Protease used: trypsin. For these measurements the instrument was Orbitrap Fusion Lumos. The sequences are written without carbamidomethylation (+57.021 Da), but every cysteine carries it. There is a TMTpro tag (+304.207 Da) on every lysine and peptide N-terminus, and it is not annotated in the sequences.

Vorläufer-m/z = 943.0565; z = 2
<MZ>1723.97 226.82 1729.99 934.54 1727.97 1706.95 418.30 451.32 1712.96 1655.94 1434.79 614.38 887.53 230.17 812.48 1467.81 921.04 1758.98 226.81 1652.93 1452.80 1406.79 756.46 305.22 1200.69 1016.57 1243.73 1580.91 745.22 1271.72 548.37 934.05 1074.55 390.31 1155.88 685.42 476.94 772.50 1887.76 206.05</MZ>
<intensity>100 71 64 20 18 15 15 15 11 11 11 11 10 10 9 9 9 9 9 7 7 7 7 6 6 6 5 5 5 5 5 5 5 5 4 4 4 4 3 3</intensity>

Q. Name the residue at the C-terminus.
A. K, that is, lysine.

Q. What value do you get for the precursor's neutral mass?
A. Computed: 1884.098 Da. Method: (m/z − 1.00728) × 2.

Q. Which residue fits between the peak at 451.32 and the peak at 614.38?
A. Measured gap 163.06 versus residue mass 163.06: a match to tyrosine (Y).

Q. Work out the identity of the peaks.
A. 451.32 y_1, 614.38 y_2, 685.42 y_3, 756.46 y_4, 1467.81 y_10, 418.30 b_1, 772.50 b_4, 887.53 b_5, 1016.57 b_6, 1200.69 b_8, 1271.72 b_9, 1434.79 b_10, 390.31 a_1, 1243.73 a_9, 1406.79 a_10, 934.05 parent-H2O(2+), 934.54 parent-NH3(2+), 305.22 cleaved tag

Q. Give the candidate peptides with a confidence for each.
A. {"LPTRDELAAYK": "99%"}

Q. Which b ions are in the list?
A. b1, b4, b5, b6, b8, b9 and b10.

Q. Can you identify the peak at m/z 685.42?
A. The ion observed at m/z 685.42 is y_3. It represents the last 3 residues (AYK), charge 1+.

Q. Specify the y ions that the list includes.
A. y1, y2, y3, y4 and y10.

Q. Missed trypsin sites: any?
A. 1 altogether: after R4.